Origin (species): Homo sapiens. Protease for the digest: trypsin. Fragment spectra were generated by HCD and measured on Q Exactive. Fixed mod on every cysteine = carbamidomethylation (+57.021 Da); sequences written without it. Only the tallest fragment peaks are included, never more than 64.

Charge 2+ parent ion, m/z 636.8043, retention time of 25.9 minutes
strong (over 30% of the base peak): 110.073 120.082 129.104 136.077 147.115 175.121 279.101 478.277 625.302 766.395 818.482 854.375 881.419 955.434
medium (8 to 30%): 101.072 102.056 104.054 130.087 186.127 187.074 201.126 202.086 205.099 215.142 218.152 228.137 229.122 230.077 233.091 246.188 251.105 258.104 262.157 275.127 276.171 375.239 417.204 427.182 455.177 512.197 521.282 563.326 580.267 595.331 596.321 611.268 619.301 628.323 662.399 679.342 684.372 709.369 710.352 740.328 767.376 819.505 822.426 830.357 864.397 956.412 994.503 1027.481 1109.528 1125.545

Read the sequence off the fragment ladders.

The neutral mass calculated from the precursor m/z 636.8043 and charge 2+ is 1271.594 Da.

y series (read from the C-terminus; start 19.018, water plus a proton):
y1 175.121: +156.103 = R
y2 262.157: +87.036 = S
y3 375.239: +113.082 = L/I
y5 595.331: +220.092 = a gap that fits G + Y (order open)
y6 709.369: +114.038 = N
y7 766.395: +57.026 = G
y8 881.419: +115.024 = D
y9 994.503: +113.084 = L/I
y10 1109.528: +115.025 = D
From the last y ion to the whole peptide (MH+): 163.07 = Y

Result: YDLDGN[gap 220.092]LSR, incomplete where a mass is shown. Any L could be I.

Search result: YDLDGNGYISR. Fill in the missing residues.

GY accounts for the 220.092 gap (calc. 220.085).
Total: 1271.578 Da calculated, 1271.594 Da from the precursor.

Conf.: 0.99
Ions assigned:
136.08 → imm Y
175.12 → y1
251.11 → a2
262.16 → y2
279.10 → b2
375.24 → y3
521.28 → y4-NH3
595.33 → y5
709.37 → y6
766.40 → y7
864.40 → y8-NH3
881.42 → y8
994.50 → y9
1109.53 → y10